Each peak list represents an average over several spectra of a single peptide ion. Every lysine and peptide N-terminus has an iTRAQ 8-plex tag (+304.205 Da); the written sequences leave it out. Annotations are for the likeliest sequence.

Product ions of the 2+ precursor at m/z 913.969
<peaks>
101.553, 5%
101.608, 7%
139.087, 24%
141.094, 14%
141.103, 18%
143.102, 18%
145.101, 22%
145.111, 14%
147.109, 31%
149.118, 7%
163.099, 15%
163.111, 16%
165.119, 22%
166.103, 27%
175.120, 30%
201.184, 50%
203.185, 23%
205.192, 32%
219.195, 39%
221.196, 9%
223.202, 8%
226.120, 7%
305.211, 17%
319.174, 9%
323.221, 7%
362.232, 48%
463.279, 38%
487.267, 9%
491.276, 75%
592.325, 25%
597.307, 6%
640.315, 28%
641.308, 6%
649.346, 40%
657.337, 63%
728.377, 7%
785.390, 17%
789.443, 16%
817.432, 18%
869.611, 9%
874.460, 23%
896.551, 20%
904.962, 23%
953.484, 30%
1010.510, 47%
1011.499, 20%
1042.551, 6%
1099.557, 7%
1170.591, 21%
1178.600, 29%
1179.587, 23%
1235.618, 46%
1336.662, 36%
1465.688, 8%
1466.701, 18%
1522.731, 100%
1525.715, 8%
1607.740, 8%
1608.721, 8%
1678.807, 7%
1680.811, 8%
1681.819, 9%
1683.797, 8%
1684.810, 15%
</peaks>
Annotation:
| m/z | ion |
|---|---|
| 175.120 | y1 +R |
| 319.174 | y3 +GS |
| 487.267 | y5 +PA |
| 953.484 | y11 |
| 1010.510 | y12 +G |
| 1178.600 | y14 +PA |
| 1235.618 | y15 +G |
| 1336.662 | y16 +T |
| 1465.688 | y17 +E |
| 362.232 | b1 +G |
| 491.276 | b2 +E |
| 592.325 | b3 +T |
| 649.346 | b4 +G |
| 817.432 | b6 +PA |
| 874.460 | b7 +G |
| 728.377 | b5-H2O |
| 463.279 | a2 |
| 789.443 | a6 |
| 904.962 | p-H2O(2+) |
| 226.120 | internal-GPA |
| 305.211 | tag ion |
| 1011.499 | y12 13C |
| 1179.587 | y14 13C |
Top candidate: GETGPAGPSGAPGPAGSR, probability 0.99
Modifications: only the fixed ones | Monoisotopic mass: 1825.9225 Da | Share of listed intensity explained: 45%

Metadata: The sample derives from Escherichia coli. Note that fragmentation was by HCD.